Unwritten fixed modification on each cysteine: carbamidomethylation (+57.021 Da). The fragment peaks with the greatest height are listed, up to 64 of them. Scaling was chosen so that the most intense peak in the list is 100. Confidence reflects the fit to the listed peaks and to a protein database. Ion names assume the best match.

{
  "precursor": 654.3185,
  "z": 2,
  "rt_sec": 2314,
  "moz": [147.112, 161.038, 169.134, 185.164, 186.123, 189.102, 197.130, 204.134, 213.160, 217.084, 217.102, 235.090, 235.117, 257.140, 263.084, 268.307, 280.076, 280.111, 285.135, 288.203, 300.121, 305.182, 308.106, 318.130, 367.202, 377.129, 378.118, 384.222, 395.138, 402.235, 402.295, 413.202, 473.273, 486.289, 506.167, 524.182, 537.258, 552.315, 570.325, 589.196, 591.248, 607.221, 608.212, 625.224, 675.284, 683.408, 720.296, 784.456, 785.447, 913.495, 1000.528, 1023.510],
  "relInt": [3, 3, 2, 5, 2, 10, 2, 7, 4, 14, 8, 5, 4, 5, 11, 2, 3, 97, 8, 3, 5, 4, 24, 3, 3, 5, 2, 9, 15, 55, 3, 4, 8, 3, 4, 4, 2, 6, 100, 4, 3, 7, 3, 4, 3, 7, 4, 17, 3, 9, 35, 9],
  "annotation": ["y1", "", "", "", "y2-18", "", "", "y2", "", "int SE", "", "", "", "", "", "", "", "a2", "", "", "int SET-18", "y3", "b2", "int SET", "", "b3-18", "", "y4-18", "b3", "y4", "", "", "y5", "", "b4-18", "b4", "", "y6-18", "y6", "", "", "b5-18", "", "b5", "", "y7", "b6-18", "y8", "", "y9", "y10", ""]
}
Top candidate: CFSETIPAPTGK - confident
Mods: only the fixed ones
Molecular formula: C57H90N14O19S
Theoretical neutral mass: 1306.6227 Da
Matched intensity: 80%
Cleavages seen: 10 of 11
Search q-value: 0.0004

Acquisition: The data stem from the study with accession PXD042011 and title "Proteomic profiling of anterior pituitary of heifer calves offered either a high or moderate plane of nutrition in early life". The sample originates from Bos taurus. Conditions of this sample: material: anterior pituitary; treatment: high plane of nutrition; time: 21 weeks of age. The protease used was trypsin. Fragment spectra were generated by HCD and measured on Q Exactive HF.